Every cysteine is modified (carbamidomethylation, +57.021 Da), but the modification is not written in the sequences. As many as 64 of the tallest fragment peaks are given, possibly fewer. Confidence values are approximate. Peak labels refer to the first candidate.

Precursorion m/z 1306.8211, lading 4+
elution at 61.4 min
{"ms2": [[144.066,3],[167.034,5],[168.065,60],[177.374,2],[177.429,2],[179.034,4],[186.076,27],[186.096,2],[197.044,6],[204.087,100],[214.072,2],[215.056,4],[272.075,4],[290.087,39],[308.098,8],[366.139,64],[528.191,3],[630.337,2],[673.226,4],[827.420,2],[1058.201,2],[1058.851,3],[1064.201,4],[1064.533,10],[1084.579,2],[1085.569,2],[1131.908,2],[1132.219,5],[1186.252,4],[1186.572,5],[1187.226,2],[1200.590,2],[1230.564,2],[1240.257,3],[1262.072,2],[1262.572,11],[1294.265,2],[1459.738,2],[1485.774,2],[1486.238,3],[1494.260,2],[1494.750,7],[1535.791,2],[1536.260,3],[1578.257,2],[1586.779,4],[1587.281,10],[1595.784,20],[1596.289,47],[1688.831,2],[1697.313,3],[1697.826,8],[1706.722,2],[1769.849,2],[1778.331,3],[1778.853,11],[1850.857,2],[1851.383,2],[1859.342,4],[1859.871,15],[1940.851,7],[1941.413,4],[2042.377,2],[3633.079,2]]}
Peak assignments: none made
Peptide candidates: unknown
Observed mass: 5223.255 Da

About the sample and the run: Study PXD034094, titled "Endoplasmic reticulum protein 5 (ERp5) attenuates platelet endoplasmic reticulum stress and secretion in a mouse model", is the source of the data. The sample was obtained from Mus musculus. Experimental condition: genotype: wild type; material: platelet releasate; treatment: thrombin 0.5 U/ml; time: 5 min; sex: male. Proteins were cut into peptides with trypsin. Instrument used: Q Exactive HF. Fragmentation used: HCD.